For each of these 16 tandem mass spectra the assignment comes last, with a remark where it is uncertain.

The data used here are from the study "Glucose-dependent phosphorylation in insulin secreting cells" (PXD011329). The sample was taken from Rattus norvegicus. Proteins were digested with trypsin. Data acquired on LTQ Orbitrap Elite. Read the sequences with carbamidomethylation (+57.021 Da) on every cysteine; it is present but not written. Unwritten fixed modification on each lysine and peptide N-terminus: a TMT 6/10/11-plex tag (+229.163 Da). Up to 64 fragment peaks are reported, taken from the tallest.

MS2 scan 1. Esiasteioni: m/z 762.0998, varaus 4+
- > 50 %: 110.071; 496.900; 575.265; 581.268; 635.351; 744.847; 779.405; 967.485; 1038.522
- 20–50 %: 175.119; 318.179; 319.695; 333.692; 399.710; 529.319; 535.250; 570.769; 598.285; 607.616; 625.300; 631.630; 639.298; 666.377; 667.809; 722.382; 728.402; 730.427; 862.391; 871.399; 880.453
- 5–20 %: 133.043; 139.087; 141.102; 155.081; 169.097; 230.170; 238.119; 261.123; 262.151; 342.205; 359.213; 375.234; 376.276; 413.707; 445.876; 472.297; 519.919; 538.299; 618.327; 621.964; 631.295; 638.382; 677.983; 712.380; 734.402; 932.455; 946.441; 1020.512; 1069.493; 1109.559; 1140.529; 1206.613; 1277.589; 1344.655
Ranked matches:
* ELGHCGGEAHGPGPSS(ph)PAASTGSPYLSR | more likely than not
* ELGHCGGEAHGPGPS(ph)SPAASTGSPYLSR | less likely
Species: Rattus norvegicus; Observed mass: 3044.370 Da
Ion assignments for the first candidate: [(175.119, "y1 +R"), (262.151, "y2 +S"), (375.234, "y3 +L"), (538.299, "y4 +Y"), (635.351, "y5 +P"), (318.179, "y5++"), (722.382, "y6 +S"), (779.405, "y7 +G"), (880.453, "y8 +T"), (967.485, "y9 +S"), (1038.522, "y10 +A"), (1109.559, "y11 +A"), (1206.613, "y12 +P"), (359.213, "b1 +E"), (472.297, "b2 +L"), (529.319, "b3 +G"), (666.377, "b4 +H"), (333.692, "b4++"), (413.707, "b5++ +C"), (1069.493, "b8 +GGE"), (535.250, "b8++"), (1140.529, "b9 +A"), (570.769, "b9++"), (1277.589, "b10 +H"), (639.298, "b10++"), (667.809, "b11++ +G"), (744.847, "b13++ +PG"), (496.900, "b13+++"), (618.327, "y5-NH3"), (1020.512, "y10-H2O"), (871.399, "b16-H3PO4++"), (638.382, "a4"), (141.102, "int. PA-CO"), (155.081, "int. GP"), (169.097, "int. PA"), (261.123, "int. PY"), (110.071, "immonium H"), (133.043, "immonium C(cam)"), (230.170, "tag ion")]

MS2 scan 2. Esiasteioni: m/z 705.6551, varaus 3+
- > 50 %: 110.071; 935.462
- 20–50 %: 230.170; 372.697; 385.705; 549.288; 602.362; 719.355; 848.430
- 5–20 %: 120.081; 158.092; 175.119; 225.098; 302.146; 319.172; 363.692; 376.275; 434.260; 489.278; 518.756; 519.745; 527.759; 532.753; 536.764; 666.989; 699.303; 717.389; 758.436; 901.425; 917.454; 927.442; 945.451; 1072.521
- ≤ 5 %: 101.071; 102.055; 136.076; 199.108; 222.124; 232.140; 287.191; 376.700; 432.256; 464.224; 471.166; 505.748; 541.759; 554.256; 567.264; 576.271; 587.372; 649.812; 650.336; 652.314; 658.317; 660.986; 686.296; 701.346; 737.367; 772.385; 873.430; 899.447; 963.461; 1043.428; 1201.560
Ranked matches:
* GFDTS(ph)PEHSMDLGISGR | almost certain
Calculated mass: 2113.9343 Da; Species: Rattus norvegicus; Observed mass: 2113.943 Da; Residues whose order the peaks leave open: none
Ion assignments: [(175.119, "y1 +R"), (232.140, "y2 +G"), (319.172, "y3 +S"), (432.256, "y4 +I"), (489.278, "y5 +G"), (602.362, "y6 +L"), (717.389, "y7 +D"), (848.430, "y8 +M"), (935.462, "y9 +S"), (1072.521, "y10 +H"), (536.764, "y10++"), (1201.560, "y11 +E"), (649.812, "y12++ +P"), (287.191, "b1 +G"), (434.260, "b2 +F"), (549.288, "b3 +D"), (650.336, "b4 +T"), (1043.428, "b7 +S(ph)PE"), (158.092, "y1-NH3"), (302.146, "y3-NH3"), (917.454, "y9-H2O"), (527.759, "y10-H2O++"), (719.355, "b5-H3PO4"), (945.451, "b7-H3PO4"), (541.759, "b8-H3PO4++"), (225.098, "int. HS"), (471.166, "int. HSMD"), (102.055, "immonium E"), (110.071, "immonium H"), (120.081, "immonium F"), (230.170, "tag ion")]

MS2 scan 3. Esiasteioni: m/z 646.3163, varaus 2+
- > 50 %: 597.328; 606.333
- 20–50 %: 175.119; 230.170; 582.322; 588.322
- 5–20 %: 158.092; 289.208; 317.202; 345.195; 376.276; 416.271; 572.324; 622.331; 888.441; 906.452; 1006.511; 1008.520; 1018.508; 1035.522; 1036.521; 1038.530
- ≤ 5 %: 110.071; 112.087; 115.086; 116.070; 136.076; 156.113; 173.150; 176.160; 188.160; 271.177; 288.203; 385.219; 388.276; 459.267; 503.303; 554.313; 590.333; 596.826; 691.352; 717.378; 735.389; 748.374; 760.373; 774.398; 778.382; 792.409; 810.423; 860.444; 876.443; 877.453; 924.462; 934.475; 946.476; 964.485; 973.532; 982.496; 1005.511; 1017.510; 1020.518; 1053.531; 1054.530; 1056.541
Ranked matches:
* SVSS(ph)YGNIR | almost certain
Calculated mass: 1290.6172 Da; Species: Rattus norvegicus; Observed mass: 1290.618 Da; Residues whose order the peaks leave open: G6-N7
Ion assignments: [(175.119, "y1 +R"), (288.203, "y2 +I"), (459.267, "y4 +GN"), (622.331, "y5 +Y"), (317.202, "b1 +S"), (416.271, "b2 +V"), (503.303, "b3 +S"), (158.092, "y1-NH3"), (271.177, "y2-NH3"), (385.219, "y3-NH3"), (691.352, "y6-H3PO4"), (778.382, "y7-H3PO4"), (877.453, "y8-H3PO4"), (572.324, "b4-H3PO4"), (735.389, "b5-H3PO4"), (792.409, "b6-H3PO4"), (906.452, "b7-H3PO4"), (289.208, "a1"), (388.276, "a2"), (597.328, "precursor-H3PO4++"), (112.087, "immonium R-NH3"), (136.076, "immonium Y"), (230.170, "tag ion")]

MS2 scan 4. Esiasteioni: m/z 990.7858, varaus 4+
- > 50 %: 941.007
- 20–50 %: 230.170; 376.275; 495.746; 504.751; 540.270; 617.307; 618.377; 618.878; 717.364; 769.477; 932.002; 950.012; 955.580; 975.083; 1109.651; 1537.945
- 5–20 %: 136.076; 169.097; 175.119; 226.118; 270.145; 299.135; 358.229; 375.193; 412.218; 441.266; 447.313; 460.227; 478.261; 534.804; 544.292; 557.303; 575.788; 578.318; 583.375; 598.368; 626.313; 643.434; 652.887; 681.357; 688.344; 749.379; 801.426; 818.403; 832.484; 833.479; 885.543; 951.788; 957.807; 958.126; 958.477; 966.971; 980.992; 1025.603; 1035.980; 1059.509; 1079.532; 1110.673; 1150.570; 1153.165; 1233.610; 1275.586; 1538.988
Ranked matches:
* AAS(ph)PLSTAAATMVSSSPATPSNIPQKPSQPVAK | highly likely
Calculated mass: 3959.1048 Da; Observed mass: 3959.114 Da; Residues whose order the peaks leave open: A1-L5, S6-A9, T11-S15, P17-A18, P20-I23, P24-K26, P27-Q29, P30-V31
Ion assignments: [(376.275, "y1 +K"), (447.313, "y2 +A"), (643.434, "y4 +PV"), (955.580, "y7 +PSQ"), (1537.945, "y10 +PQK"), (769.477, "y10++"), (975.083, "y14++"), (1025.603, "y15++ +T"), (1109.651, "y17++ +PA"), (1153.165, "y18++ +S"), (749.379, "b5"), (1079.532, "b9"), (1150.570, "b10 +A"), (441.266, "b3-H3PO4"), (818.403, "b6-H2O"), (1233.610, "b11-H2O"), (270.145, "int. PAT"), (299.135, "int. PSN"), (412.218, "int. PSNI"), (583.375, "int. PQK"), (230.170, "tag ion")]

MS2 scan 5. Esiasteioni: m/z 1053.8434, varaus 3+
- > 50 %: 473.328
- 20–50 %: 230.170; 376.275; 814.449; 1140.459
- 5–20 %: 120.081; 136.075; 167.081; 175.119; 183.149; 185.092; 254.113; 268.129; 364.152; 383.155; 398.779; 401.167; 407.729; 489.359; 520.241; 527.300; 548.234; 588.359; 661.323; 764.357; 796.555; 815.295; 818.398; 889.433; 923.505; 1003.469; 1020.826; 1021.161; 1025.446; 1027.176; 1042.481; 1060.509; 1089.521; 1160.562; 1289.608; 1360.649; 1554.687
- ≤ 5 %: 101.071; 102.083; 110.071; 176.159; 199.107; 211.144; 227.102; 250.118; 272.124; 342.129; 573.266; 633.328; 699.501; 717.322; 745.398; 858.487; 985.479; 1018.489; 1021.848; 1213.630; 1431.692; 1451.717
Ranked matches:
* NS(ph)CSGPLDPSTFPSSEFLLPEDPK | about even
* NSCS(ph)GPLDPSTFPSSEFLLPEDPK | less likely
Observed mass: 3158.508 Da
Ion assignments for the first candidate: [(376.275, "y1 +K"), (473.328, "y2 +P"), (588.359, "y3 +D"), (814.449, "y5 +PE"), (407.729, "y5++"), (815.295, "b5"), (1140.459, "b8 +PLD"), (573.266, "b3-H3PO4"), (717.322, "b5-H3PO4"), (1042.481, "b8-H3PO4"), (167.081, "int. PS-H2O"), (183.149, "int. PL-CO"), (185.092, "int. PS"), (199.107, "int. PE-CO"), (211.144, "int. PL"), (227.102, "int. PE"), (254.113, "int. PSS-H2O"), (272.124, "int. PSS"), (342.129, "int. PED"), (364.152, "int. SEF"), (401.167, "int. DPST"), (548.234, "int. PSSEF"), (661.323, "int. PSSEFL"), (120.081, "immonium F"), (230.170, "tag ion")]

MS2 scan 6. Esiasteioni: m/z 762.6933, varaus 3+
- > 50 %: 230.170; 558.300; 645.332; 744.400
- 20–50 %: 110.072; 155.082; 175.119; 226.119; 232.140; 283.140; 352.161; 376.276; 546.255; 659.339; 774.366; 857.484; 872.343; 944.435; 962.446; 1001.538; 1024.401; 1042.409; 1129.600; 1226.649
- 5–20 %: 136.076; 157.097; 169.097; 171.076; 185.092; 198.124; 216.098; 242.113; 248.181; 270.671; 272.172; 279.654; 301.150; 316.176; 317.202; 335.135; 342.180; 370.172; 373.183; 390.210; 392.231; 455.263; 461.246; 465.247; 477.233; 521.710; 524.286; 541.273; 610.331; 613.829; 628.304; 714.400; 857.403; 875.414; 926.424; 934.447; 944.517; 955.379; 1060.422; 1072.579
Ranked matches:
* SCS(ph)IDTSPGAGSLVSPASQR | almost certain
Calculated mass: 2285.0562 Da; Species: Rattus norvegicus; Observed mass: 2285.058 Da; Residues whose order the peaks leave open: S3-D5, T6-S7, S18-Q19
Ion assignments: [(175.119, "y1 +R"), (390.210, "y3 +SQ"), (461.246, "y4 +A"), (558.300, "y5 +P"), (279.654, "y5++"), (645.332, "y6 +S"), (744.400, "y7 +V"), (857.484, "y8 +L"), (944.517, "y9 +S"), (1001.538, "y10 +G"), (1072.579, "y11 +A"), (1129.600, "y12 +G"), (1226.649, "y13 +P"), (613.829, "y13++"), (317.202, "b1 +S"), (477.233, "b2 +C"), (872.343, "b5 +S(ph)ID"), (1060.422, "b7 +TS"), (373.183, "y3-NH3"), (541.273, "y5-NH3"), (628.304, "y6-NH3"), (546.255, "b3-H3PO4"), (659.339, "b4-H3PO4"), (774.366, "b5-H3PO4"), (875.414, "b6-H3PO4"), (955.379, "b6-H2O"), (962.446, "b7-H3PO4"), (1042.409, "b7-H2O"), (155.082, "int. PG"), (157.097, "int. SP-CO"), (169.097, "int. PA"), (185.092, "int. SP"), (216.098, "int. SQ"), (226.119, "int. PGA"), (242.113, "int. SPG"), (283.140, "int. PGAG"), (370.172, "int. PGAGS"), (230.170, "tag ion")]

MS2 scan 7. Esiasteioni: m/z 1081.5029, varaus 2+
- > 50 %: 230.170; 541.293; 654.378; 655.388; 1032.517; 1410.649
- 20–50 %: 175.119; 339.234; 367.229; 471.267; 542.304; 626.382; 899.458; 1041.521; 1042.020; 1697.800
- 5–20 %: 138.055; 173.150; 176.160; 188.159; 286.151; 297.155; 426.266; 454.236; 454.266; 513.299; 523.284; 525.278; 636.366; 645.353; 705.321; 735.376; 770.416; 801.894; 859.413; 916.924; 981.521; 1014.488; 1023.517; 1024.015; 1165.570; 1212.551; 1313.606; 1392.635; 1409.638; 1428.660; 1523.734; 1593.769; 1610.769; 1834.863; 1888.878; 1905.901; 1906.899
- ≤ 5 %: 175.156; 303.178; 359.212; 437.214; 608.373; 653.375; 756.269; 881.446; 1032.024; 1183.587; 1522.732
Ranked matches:
* HSSLPTES(ph)DEDIAPAQR | almost certain
Calculated mass: 2160.9891 Da; Species: Rattus norvegicus; Observed mass: 2160.991 Da; Residues whose order the peaks leave open: P5-E7, P14-A15
Ion assignments: [(175.119, "y1 +R"), (303.178, "y2 +Q"), (471.267, "y4 +PA"), (542.304, "y5 +A"), (655.388, "y6 +I"), (770.416, "y7 +D"), (899.458, "y8 +E"), (1014.488, "y9 +D"), (367.229, "b1 +H"), (454.266, "b2 +S"), (541.293, "b3 +S"), (654.378, "b4 +L"), (981.521, "b7 +PTE"), (286.151, "y2-NH3"), (454.236, "y4-NH3"), (525.278, "y5-NH3"), (881.446, "y8-H2O"), (1212.551, "y11-H3PO4"), (1313.606, "y12-H3PO4"), (1410.649, "y13-H3PO4"), (1523.734, "y14-H3PO4"), (1610.769, "y15-H3PO4"), (1697.800, "y16-H3PO4"), (523.284, "b3-H2O"), (636.366, "b4-H2O"), (1165.570, "b9-H3PO4"), (1409.638, "b11-H3PO4"), (705.321, "b11-H3PO4++"), (1522.732, "b12-H3PO4"), (1593.769, "b13-H3PO4"), (339.234, "a1"), (426.266, "a2"), (513.299, "a3"), (626.382, "a4"), (1032.517, "precursor-H3PO4++"), (297.155, "int. PAQ"), (230.170, "tag ion")]

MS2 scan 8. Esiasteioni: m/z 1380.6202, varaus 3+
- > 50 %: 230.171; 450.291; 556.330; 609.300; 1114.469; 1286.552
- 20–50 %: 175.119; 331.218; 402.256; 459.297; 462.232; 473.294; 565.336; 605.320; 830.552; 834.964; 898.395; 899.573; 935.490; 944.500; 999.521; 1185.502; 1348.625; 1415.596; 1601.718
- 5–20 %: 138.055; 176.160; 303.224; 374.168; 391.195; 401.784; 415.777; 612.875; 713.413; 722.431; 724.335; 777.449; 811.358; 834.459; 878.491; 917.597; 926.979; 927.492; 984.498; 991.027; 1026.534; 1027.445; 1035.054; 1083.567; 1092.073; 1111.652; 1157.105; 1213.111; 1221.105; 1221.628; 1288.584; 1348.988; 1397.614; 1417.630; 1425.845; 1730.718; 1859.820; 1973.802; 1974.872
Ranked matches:
* TAAKS(ph)PDLSNQNSDQANEEWETASESSDFASER | almost certain
Calculated mass: 4138.8282 Da; Observed mass: 4138.839 Da; Residues whose order the peaks leave open: S5-D7, L8-A16, N17-E18, E19-W20, S31-E32
Ion assignments: [(175.119, "y1 +R"), (391.195, "y3 +SE"), (462.232, "y4 +A"), (609.300, "y5 +F"), (724.335, "y6 +D"), (811.358, "y7 +S"), (898.395, "y8 +S"), (1027.445, "y9 +E"), (1114.469, "y10 +S"), (1185.502, "y11 +A"), (1286.552, "y12 +T"), (1415.596, "y13 +E"), (1730.718, "y15 +EW"), (1973.802, "y17 +NE"), (331.218, "b1 +T"), (402.256, "b2 +A"), (473.294, "b3 +A"), (830.552, "b4 +K"), (415.777, "b4++"), (605.320, "b7++ +S(ph)PD"), (374.168, "y3-NH3"), (899.573, "b5-H3PO4"), (450.291, "b5-H3PO4++"), (1111.652, "b7-H3PO4"), (556.330, "b7-H3PO4++"), (612.875, "b8-H3PO4++"), (713.413, "b10-H3PO4++"), (834.459, "b12-H3PO4++"), (935.490, "b14-H3PO4++"), (999.521, "b15-H3PO4++"), (1221.105, "b19-H3PO4++"), (1974.872, "b32-NH3++"), (303.224, "a1"), (230.171, "tag ion"), (834.964, "b12-H3PO4++ 13C")]

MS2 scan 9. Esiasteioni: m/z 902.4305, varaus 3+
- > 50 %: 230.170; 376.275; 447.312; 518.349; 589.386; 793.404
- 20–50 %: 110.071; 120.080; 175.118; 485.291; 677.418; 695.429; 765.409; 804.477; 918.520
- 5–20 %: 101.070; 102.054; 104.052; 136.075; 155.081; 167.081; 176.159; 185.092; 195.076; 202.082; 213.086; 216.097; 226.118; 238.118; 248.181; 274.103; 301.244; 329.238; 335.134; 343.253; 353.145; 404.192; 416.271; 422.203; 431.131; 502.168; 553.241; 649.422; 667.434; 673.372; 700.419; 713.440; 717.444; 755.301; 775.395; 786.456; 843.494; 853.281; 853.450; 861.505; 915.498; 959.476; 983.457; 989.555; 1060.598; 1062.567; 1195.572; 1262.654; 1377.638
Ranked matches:
* VSS(ph)PLPS(ph)PSAMSDAANSQAAAK | highly likely
Calculated mass: 2704.2586 Da; Species: Rattus norvegicus; Observed mass: 2704.270 Da; Residues whose order the peaks leave open: S3-L5, P6-M11, S12-D13
Ion assignments: [(376.275, "y1 +K"), (447.312, "y2 +A"), (518.349, "y3 +A"), (589.386, "y4 +A"), (717.444, "y5 +Q"), (804.477, "y6 +S"), (918.520, "y7 +N"), (989.555, "y8 +A"), (1060.598, "y9 +A"), (1262.654, "y11 +SD"), (329.238, "b1 +V"), (416.271, "b2 +S"), (793.404, "b5 +S(ph)PL"), (700.419, "y5-NH3"), (485.291, "b3-H3PO4"), (695.429, "b5-H3PO4"), (775.395, "b5-H2O"), (959.476, "b7-H3PO4"), (301.244, "a1"), (765.409, "a5"), (167.081, "int. PS-H2O"), (185.092, "int. PS"), (202.082, "int. NS"), (216.097, "int. SQ"), (274.103, "int. SDA"), (101.070, "immonium Q"), (104.052, "immonium M"), (230.170, "tag ion")]

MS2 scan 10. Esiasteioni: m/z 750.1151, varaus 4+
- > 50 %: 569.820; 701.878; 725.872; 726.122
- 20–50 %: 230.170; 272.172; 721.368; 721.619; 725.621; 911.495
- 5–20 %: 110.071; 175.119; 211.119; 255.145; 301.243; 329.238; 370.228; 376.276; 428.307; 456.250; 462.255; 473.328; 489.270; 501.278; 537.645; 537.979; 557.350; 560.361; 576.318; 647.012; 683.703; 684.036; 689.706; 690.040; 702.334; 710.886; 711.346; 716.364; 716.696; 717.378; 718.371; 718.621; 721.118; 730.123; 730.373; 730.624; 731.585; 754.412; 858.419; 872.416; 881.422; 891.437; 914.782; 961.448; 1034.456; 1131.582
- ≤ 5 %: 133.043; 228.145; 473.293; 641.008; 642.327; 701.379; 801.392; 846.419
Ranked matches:
* VVECEDGSS(ph)DKDARPALETQPR | about even
* VVECEDGS(ph)SDKDARPALETQPR | about even
Species: Rattus norvegicus; Observed mass: 2996.431 Da
Ion assignments for the first candidate: [(175.119, "y1 +R"), (272.172, "y2 +P"), (501.278, "y4 +TQ"), (911.495, "y8"), (456.250, "y8++"), (569.820, "y10++ +AR"), (537.645, "y12+++ +KD"), (329.238, "b1 +V"), (428.307, "b2 +V"), (557.350, "b3 +E"), (717.378, "b4 +C"), (846.419, "b5 +E"), (961.448, "b6 +D"), (255.145, "y2-NH3"), (881.422, "b12-H3PO4++"), (301.243, "a1"), (725.621, "precursor-H3PO4++++"), (133.043, "immonium C(cam)"), (230.170, "tag ion"), (537.979, "y12+++ 13C"), (725.872, "precursor-H3PO4++++ 13C"), (726.122, "precursor-H3PO4++++ 13C2")]

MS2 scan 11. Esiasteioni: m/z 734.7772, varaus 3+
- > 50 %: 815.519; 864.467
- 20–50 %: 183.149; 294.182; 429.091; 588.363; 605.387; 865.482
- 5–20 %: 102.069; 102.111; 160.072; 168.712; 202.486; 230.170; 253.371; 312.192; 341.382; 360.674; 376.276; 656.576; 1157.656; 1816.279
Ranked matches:
* GSLTFEPLTLVPIQTK | highly likely
Calculated mass: 2201.3077 Da; Species: Rattus norvegicus; Observed mass: 2201.310 Da; Residues whose order the peaks leave open: G1-E6, P7-V11, P12-I13, Q14-T15
Ion assignments: [(376.276, "y1 +K"), (605.387, "y3 +QT"), (815.519, "y5 +PI"), (864.467, "b6"), (294.182, "int. PLT-H2O"), (312.192, "int. PLT"), (230.170, "tag ion")]

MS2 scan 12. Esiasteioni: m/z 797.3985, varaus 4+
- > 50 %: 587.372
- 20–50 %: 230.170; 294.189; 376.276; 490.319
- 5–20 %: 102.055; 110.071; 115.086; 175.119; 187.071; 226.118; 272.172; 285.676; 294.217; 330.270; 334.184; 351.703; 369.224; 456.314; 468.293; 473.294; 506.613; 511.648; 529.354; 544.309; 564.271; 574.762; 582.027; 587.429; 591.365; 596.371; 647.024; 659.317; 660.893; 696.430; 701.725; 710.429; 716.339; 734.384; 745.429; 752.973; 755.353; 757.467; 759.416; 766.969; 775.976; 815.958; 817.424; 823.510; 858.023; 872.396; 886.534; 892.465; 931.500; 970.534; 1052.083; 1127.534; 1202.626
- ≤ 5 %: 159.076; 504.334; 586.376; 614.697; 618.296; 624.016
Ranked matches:
* KPARPNS(ph)EVLLS(ph)GSEDADDPNK | about even
* KPARPNS(ph)EVLLSGS(ph)EDADDPNK | about even
Observed mass: 3185.565 Da
Ion assignments for the first candidate: [(376.276, "y1 +K"), (490.319, "y2 +N"), (587.372, "y3 +P"), (294.189, "y3++"), (351.703, "y4++ +D"), (817.424, "y5 +D"), (587.429, "b1 +K"), (294.217, "b1++"), (456.314, "b4++ +PAR"), (759.416, "b9++"), (506.613, "b9+++"), (815.958, "b10++ +L"), (544.309, "b10+++"), (473.294, "y2-NH3"), (285.676, "y3-NH3++"), (596.371, "b7-H3PO4++"), (660.893, "b8-H3PO4++"), (710.429, "b9-H3PO4++"), (766.969, "b10-H3PO4++"), (823.510, "b11-H3PO4++"), (159.076, "int. DA-CO"), (187.071, "int. DA"), (102.055, "immonium E"), (230.170, "tag ion")]

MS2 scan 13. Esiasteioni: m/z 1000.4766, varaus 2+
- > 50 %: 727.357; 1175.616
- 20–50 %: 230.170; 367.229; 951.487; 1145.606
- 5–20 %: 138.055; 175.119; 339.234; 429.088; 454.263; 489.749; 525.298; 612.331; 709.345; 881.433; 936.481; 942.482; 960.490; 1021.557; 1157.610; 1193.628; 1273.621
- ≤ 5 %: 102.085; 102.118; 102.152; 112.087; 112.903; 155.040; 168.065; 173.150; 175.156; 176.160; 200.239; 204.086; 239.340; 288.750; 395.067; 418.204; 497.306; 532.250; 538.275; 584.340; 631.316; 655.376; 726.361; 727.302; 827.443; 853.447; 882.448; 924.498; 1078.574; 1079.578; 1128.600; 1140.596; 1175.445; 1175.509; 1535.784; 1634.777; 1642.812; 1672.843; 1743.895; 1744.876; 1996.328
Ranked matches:
* HSASDPGPPPVVNS(ph)SSR | less likely
* HSASDPGPPPVVNSSS(ph)R | less likely
* HSASDPGPPPVVNSS(ph)SR | less likely
Species: Rattus norvegicus; Observed mass: 1998.939 Da
Ion assignments for the first candidate: [(175.119, "y1 +R"), (367.229, "b1 +H"), (454.263, "b2 +S"), (525.298, "b3 +A"), (612.331, "b4 +S"), (727.357, "b5 +D"), (881.433, "b7 +PG"), (489.749, "b8++ +P"), (538.275, "b9++ +P"), (418.204, "y4-H3PO4"), (532.250, "y5-H3PO4"), (631.316, "y6-H3PO4"), (827.443, "y8-H3PO4"), (924.498, "y9-H3PO4"), (1078.574, "y11-H3PO4"), (1175.616, "y12-H3PO4"), (709.345, "b5-H2O"), (339.234, "a1"), (497.306, "a3"), (584.340, "a4"), (951.487, "precursor-H3PO4++"), (112.087, "immonium R-NH3"), (230.170, "tag ion"), (1079.578, "y11-H3PO4 13C")]

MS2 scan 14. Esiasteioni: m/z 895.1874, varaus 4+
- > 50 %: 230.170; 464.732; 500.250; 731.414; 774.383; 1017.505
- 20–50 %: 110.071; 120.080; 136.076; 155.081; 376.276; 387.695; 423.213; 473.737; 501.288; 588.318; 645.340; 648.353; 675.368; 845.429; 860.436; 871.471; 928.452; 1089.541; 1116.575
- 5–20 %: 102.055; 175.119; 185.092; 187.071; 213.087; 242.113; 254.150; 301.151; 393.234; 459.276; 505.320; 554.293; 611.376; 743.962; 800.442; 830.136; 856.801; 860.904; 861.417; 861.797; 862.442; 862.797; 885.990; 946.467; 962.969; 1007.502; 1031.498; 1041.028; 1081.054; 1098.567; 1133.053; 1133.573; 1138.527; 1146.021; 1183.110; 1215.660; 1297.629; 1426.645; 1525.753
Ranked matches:
* ASAEGEATAVVSPGVTQAVVEEHCAS(ph)PEEK | almost certain
Calculated mass: 3576.7061 Da; Species: Rattus norvegicus; Observed mass: 3576.720 Da; Residues whose order the peaks leave open: A1-A3, A7-T8, V11-S12, P13-S26, P27-E28
Ion assignments: [(376.276, "y1 +K"), (505.320, "y2 +E"), (731.414, "y4 +PE"), (1138.527, "y18++"), (459.276, "b3 +ASA"), (588.318, "b4 +E"), (645.340, "b5 +G"), (774.383, "b6 +E"), (946.467, "b8 +AT"), (1017.505, "b9 +A"), (1116.575, "b10 +V"), (800.442, "y5-H3PO4"), (871.471, "y6-H3PO4"), (1031.498, "y7-H3PO4"), (1426.645, "y10-H3PO4"), (962.969, "y15-H3PO4++"), (1089.541, "y18-H3PO4++"), (1133.053, "y19-H3PO4++"), (928.452, "b8-H2O"), (1098.567, "b10-H2O"), (155.081, "int. PG"), (185.092, "int. SP"), (187.071, "int. EG"), (242.113, "int. SPG"), (254.150, "int. PGV"), (301.151, "int. TQA"), (554.293, "int. PGVTQA"), (102.055, "immonium E"), (110.071, "immonium H"), (230.170, "tag ion")]

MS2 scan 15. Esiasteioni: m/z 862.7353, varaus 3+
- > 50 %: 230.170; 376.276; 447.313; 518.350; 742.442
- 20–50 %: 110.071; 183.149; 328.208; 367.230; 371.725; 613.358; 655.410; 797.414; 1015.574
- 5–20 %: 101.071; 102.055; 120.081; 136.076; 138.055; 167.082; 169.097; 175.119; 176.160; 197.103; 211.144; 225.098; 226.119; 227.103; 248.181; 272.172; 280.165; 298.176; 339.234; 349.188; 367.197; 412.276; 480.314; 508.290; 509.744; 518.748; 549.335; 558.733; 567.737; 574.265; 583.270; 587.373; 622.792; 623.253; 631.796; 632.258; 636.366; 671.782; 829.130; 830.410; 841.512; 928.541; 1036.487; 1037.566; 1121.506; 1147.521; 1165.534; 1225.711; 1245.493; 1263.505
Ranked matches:
* HLS(ph)STS(ph)DDEPLSSVSHAAK | less likely
* HLSS(ph)TS(ph)DDEPLSSVSHAAK | less likely
* HLS(ph)ST(ph)SDDEPLSSVSHAAK | less likely
* HLSS(ph)T(ph)SDDEPLSSVSHAAK | less likely
Species: Rattus norvegicus; Observed mass: 2585.184 Da
Ion assignments for the first candidate: [(376.276, "y1 +K"), (447.313, "y2 +A"), (518.350, "y3 +A"), (655.410, "y4 +H"), (328.208, "y4++"), (742.442, "y5 +S"), (371.725, "y5++"), (841.512, "y6 +V"), (928.541, "y7 +S"), (1015.574, "y8 +S"), (508.290, "y8++"), (1225.711, "y10 +PL"), (613.358, "y10++"), (367.230, "b1 +H"), (480.314, "b2 +L"), (549.335, "b3-H3PO4"), (636.366, "b4-H3PO4"), (567.737, "b8-H3PO4++"), (1263.505, "b9-H3PO4"), (632.258, "b9-H3PO4++"), (339.234, "a1"), (183.149, "int. PL-CO"), (197.103, "int. SH-CO"), (211.144, "int. PL"), (225.098, "int. SH"), (227.103, "int. EP"), (280.165, "int. PLS-H2O"), (298.176, "int. PLS"), (102.055, "immonium E"), (110.071, "immonium H"), (230.170, "tag ion")]

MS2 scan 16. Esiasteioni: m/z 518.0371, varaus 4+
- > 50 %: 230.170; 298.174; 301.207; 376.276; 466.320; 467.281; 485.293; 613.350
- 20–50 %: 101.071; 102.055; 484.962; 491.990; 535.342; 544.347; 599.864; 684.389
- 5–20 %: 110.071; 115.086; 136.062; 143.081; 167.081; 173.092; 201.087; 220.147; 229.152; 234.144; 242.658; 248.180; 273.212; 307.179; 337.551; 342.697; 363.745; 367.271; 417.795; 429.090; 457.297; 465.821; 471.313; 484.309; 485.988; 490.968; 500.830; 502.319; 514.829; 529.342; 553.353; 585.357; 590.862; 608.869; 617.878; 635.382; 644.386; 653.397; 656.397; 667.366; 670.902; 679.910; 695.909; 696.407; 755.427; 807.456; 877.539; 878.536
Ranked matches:
* APSQAAESS(ph)PTKK | highly likely
Calculated mass: 2068.1174 Da; Species: Rattus norvegicus; Observed mass: 2068.119 Da; Residues whose order the peaks leave open: P2-S3, E7-S9
Ion assignments: [(376.276, "y1 +K"), (367.271, "y2++ +K"), (417.795, "y3++ +T"), (466.320, "y4++ +P"), (301.207, "b1 +A"), (485.293, "b3 +PS"), (613.350, "b4 +Q"), (684.389, "b5 +A"), (755.427, "b6 +A"), (500.830, "y5-H3PO4++"), (544.347, "y6-H3PO4++"), (608.869, "y7-H3PO4++"), (644.386, "y8-H3PO4++"), (679.910, "y9-H3PO4++"), (467.281, "b3-H2O"), (667.366, "b5-NH3"), (273.212, "a1"), (457.297, "a3"), (585.357, "a4"), (656.397, "a5"), (115.086, "int. AA-CO"), (143.081, "int. AA"), (173.092, "int. AE-CO"), (201.087, "int. AE"), (101.071, "immonium Q"), (102.055, "immonium E"), (230.170, "tag ion")]